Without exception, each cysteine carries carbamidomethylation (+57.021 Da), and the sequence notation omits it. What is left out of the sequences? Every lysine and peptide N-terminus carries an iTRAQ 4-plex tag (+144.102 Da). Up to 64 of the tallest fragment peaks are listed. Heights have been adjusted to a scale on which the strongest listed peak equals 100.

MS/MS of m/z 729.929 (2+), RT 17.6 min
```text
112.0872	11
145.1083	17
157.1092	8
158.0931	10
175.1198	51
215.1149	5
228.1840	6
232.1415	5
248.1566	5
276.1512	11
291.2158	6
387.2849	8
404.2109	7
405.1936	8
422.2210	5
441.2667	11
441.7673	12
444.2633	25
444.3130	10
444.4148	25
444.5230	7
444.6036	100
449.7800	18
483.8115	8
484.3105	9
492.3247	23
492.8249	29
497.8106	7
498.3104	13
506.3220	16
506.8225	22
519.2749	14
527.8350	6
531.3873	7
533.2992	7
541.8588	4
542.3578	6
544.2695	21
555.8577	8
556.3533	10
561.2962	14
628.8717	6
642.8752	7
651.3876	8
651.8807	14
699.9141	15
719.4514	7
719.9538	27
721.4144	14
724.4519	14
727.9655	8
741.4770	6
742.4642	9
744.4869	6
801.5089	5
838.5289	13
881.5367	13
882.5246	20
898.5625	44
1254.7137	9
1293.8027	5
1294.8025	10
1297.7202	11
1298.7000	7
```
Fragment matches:
| m/z | ion |
|---|---|
| 175.1198 | y1 |
| 898.5625 | y7 |
| 544.2695 | b3-NH3 |
| 449.7800 | y7++ |
| 145.1083 | cleaved tag |
| 721.4144 | parent-NH3++ |
| 561.2962 | b3 |
| 724.4519 | internal-PGPSLK |
| 881.5367 | y7-NH3 |
| 441.7673 | y7-NH3++ isotope |
| 441.2667 | y7-NH3++ |
| 276.1512 | b1 |
| 112.0872 | immonium R-NH3 |
| 158.0931 | y1-NH3 |
| 157.1092 | y1-H2O |
| 405.1936 | b2 |
| 642.8752 | b9++ |
| 533.2992 | a3 |
| 527.8350 | y8++ |
| 744.4869 | y5 |
| 248.1566 | a1 |
| 801.5089 | y6 |
Assignment: MERPGPSLKR
Estimated probability: 0.99
Next best: none in contention
Modified residues: only the fixed ones; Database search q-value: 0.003; Taxon: Homo sapiens; Measured neutral mass: 1457.843 Da; Order not fixed by the main ion series: P6-K9

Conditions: Source organism: Homo sapiens. Experimental condition: strain: HCT116; material: cells; health: colorectal cancer; itraq mix: metastatic clone (116, 117) vs non-metastatic parent clone (114, 115). Protease used: trypsin. MS used: LTQ Orbitrap Velos.